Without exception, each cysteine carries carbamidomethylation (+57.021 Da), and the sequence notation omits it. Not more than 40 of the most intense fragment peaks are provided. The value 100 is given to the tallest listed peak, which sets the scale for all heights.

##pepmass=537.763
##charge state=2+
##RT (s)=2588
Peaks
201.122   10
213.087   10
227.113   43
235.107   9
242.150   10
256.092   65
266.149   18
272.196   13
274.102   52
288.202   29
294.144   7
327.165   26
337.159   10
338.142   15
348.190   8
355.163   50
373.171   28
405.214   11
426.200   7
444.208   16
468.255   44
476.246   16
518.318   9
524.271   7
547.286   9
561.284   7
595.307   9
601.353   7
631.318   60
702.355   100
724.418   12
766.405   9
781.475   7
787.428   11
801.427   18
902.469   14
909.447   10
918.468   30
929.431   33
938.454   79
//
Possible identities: {"(+43.01)-ETVAYLQAH": "99%"}
PTMs: carbamylation on the N-terminus
Intensity explained: 63%
Backbone bonds with an ion: 6 of 8
Protein: Rho GTPase-activating protein 1 (ARHGAP1, Q07960)
Observed mass: 1073.511 Da
Order not fixed by the main ion series: L6-Q7, A8-H9
Fragment matches: 227.113: y2; 468.255: y4; 631.318: y5; 702.355: y6; 801.427: y7; 902.469: y8; 274.102: b2; 373.171: b3; 444.208: b4; 337.159: y3-H2O; 338.142: y3-NH3; 256.092: b2-H2O; 355.163: b3-H2O; 426.200: b4-H2O; 201.122: internal TV; 235.107: internal AY; 242.150: internal LQ; 348.190: internal AYL; 405.214: internal YLQ; 476.246: internal AYLQ

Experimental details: The specimen is from Homo sapiens. Sample conditions: strain: BT-474; material: cultured breast cancer cells; extract: full proteome, hydrophilic strong anion exchange fractionation; fraction: 15. For these spectra the fragmentation method was HCD.